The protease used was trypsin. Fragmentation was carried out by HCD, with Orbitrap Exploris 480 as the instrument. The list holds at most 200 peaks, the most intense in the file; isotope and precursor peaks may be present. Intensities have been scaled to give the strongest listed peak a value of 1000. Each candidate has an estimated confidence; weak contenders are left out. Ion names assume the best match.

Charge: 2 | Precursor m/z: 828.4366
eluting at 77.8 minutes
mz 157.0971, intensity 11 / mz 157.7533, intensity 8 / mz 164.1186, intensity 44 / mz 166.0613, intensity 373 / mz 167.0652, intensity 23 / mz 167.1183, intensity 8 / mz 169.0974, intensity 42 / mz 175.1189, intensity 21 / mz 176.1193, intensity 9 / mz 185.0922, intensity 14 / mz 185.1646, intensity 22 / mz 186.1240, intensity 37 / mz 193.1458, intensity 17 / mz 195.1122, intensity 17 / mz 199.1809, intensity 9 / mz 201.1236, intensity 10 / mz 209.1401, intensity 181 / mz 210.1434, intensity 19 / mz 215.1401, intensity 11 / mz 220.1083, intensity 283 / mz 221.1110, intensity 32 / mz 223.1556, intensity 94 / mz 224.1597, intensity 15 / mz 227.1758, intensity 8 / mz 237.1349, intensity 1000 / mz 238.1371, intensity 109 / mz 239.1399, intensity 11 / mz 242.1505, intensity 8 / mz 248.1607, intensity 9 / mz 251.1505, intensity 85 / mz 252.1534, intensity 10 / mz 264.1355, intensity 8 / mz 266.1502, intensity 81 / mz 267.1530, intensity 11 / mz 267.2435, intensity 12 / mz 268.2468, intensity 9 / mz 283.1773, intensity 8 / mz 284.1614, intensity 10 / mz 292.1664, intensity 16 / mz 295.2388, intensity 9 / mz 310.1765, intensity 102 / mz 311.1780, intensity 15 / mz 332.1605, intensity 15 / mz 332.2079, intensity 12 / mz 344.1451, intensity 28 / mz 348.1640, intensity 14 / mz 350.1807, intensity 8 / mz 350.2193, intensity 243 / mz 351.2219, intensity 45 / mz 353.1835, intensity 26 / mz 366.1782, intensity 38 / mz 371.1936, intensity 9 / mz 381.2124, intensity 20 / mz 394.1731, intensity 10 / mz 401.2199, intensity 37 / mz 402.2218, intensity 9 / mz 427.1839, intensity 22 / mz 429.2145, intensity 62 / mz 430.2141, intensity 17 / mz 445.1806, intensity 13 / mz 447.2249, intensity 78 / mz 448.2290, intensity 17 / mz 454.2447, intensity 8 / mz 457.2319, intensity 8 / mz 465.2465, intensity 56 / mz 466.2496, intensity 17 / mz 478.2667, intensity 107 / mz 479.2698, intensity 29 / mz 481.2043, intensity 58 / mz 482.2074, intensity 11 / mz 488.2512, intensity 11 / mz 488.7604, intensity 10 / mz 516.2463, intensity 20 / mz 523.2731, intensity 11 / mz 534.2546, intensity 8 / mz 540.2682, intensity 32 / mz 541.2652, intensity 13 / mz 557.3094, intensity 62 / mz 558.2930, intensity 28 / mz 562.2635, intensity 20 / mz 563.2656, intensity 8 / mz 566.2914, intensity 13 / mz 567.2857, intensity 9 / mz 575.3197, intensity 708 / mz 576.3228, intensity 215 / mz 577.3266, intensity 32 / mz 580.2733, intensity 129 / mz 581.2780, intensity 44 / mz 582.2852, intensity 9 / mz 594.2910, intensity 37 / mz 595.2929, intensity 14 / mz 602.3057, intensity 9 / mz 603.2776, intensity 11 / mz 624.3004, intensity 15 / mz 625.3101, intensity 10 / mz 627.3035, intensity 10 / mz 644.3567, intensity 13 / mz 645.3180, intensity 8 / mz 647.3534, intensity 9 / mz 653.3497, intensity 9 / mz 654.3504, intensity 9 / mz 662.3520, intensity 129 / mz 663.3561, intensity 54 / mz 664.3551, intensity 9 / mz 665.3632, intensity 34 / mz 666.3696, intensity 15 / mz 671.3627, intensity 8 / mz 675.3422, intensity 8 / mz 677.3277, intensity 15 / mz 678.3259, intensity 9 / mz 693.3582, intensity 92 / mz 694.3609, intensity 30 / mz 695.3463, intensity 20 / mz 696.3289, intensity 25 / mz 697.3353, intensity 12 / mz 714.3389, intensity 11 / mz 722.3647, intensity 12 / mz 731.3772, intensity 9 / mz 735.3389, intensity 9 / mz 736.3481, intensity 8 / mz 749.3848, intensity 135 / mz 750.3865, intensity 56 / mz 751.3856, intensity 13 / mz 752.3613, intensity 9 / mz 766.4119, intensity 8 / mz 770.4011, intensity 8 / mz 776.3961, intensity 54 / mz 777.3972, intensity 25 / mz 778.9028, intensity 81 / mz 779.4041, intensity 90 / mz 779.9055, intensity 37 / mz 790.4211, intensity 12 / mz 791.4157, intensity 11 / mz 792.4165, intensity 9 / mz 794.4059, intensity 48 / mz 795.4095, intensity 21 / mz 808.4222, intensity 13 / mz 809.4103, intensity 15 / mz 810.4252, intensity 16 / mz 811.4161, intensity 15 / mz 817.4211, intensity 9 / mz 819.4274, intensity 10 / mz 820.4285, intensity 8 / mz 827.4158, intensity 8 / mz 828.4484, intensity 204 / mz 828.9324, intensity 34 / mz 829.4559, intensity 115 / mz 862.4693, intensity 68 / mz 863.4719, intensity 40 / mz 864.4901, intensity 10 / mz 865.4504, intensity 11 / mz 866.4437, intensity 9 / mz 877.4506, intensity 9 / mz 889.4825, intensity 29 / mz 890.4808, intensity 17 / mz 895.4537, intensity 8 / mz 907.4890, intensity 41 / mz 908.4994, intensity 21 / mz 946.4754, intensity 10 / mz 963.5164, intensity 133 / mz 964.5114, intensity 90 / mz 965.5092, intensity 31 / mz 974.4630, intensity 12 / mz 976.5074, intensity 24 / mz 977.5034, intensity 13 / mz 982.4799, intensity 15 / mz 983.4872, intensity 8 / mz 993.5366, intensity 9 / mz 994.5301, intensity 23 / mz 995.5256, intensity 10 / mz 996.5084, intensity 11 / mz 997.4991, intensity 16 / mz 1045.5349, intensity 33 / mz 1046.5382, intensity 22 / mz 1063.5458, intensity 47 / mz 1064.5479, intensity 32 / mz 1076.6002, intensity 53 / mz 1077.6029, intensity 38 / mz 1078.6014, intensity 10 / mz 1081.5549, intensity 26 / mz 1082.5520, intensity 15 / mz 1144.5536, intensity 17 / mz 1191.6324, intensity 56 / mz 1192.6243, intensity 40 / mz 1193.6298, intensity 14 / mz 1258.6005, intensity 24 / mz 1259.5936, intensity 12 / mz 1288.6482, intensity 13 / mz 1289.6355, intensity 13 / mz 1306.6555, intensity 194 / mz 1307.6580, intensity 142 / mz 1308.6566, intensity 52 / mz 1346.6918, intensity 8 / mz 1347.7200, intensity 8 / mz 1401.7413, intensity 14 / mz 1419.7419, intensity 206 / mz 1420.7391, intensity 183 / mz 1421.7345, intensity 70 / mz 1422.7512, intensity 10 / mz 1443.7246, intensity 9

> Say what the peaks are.
310.1765,y2+
381.2124,y3+
478.2667,y4+
575.3197,y5+
662.3520,y6+
749.3848,y7+
862.4693,y8+
963.5164,y9+
1076.6002,y10+
1191.6324,y11+
1306.6555,y12+
1419.7419,y13+
778.9028,y14++
237.1349,b2+
350.2193,b3+
465.2465,b4+
580.2733,b5+
693.3582,b6+
794.4059,b7+
907.4890,b8+
454.2447,b8++
994.5301,b9+
1081.5549,b10+
1346.6918,b13+
292.1664,y2-H2O+
558.2930,y5-NH3+
731.3772,y7-H2O+
1288.6482,y12-H2O+
1289.6355,y12-NH3+
332.2079,b3-H2O+
562.2635,b5-H2O+
675.3422,b6-H2O+
776.3961,b7-H2O+
889.4825,b8-H2O+
976.5074,b9-H2O+
488.7604,b9-H2O++
1063.5458,b10-H2O+
209.1401,a2+
665.3632,a6+
766.4119,a7+
819.4274,prec-H2O++
157.0971,int SP-CO
167.1183,int PP-CO
169.0974,int PA
185.0922,int SP
195.1122,int PP
201.1236,int LS
215.1401,int IT
223.1556,int HI-CO
251.1505,int HI
266.1502,int PPA
332.1605,int PAY
344.1451,int IDD
353.1835,int SPPA
366.1782,int HID
429.2145,int PPAY
457.2319,int IDDI
481.2043,int HIDD
210.1434,a2+ iso1
224.1597,int HI-CO iso1
238.1371,b2+ iso1
239.1399,b2+ iso2
252.1534,int HI iso1
267.1530,int PPA iso1
311.1780,y2+ iso1
351.2219,b3+ iso1
430.2141,int PPAY iso1
466.2496,b4+ iso1
479.2698,y4+ iso1
482.2074,int HIDD iso1
563.2656,b5-H2O+ iso1
576.3228,y5+ iso1
577.3266,y5+ iso2
581.2780,b5+ iso1
582.2852,b5+ iso2
663.3561,y6+ iso1
664.3551,y6+ iso2
666.3696,a6+ iso1
694.3609,b6+ iso1
750.3865,y7+ iso1
751.3856,y7+ iso2
777.3972,b7-H2O+ iso1
779.4041,y14++ iso1
779.9055,y14++ iso2
795.4095,b7+ iso1
863.4719,y8+ iso1
890.4808,b8-H2O+ iso1
908.4994,b8+ iso1
964.5114,y9+ iso1
965.5092,y9+ iso2
977.5034,b9-H2O+ iso1
995.5256,b9+ iso1
1064.5479,b10-H2O+ iso1
1077.6029,y10+ iso1
1078.6014,y10+ iso2
1082.5520,b10+ iso1
1307.6580,y12+ iso1
1308.6566,y12+ iso2
1420.7391,y13+ iso1
1421.7345,y13+ iso2

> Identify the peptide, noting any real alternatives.
1. VHIDDITLSSPPAYK [99%]

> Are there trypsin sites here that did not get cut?
It has none.